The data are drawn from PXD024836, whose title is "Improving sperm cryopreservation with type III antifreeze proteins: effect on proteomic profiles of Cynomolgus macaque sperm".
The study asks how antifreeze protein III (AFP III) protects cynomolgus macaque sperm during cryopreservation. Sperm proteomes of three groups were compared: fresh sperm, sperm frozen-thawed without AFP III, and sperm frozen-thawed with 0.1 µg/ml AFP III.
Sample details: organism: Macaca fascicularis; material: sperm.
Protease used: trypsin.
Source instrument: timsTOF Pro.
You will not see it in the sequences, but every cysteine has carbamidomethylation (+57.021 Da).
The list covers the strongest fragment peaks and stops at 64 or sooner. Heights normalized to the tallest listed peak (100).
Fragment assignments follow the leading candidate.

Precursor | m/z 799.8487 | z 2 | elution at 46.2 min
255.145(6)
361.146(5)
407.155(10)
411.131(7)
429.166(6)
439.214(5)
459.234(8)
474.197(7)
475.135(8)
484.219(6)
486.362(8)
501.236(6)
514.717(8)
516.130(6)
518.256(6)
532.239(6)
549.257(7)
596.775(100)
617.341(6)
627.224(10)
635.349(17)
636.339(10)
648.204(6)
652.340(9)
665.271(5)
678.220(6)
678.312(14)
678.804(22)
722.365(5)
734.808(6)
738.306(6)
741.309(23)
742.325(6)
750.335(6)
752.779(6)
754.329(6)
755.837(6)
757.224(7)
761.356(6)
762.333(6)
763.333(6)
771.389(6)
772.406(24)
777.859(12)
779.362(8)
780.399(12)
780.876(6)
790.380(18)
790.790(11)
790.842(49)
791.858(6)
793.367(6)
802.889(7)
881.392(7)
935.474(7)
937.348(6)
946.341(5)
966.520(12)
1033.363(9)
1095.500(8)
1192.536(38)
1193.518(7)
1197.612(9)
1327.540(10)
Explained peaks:
- y5, 635.35
- y6, 772.41
- y7, 935.47
- y8, 1095.50
- y9^2+, 596.78
- y10^2+, 678.31
- b3, 407.16
- b10, 1327.54
- y2-NH3, 255.15
- y5-H2O, 617.34
- y7-H2O^2+, 459.23
- b7-H2O, 946.34
- precursor-H2O^2+, 790.84
Suggested sequence: ENYPCYHSYLPR
P(correct): 99%
Modified residues: only the fixed ones | Molecular formula: C72H99N19O21S | Theoretical neutral mass: 1597.6984 Da | Precursor mass error: -9.7 ppm | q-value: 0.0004 | Peptide ends: one end was not made by the enzyme | Residues whose order the peaks leave open: E1-N2, S8-L10, P11-R12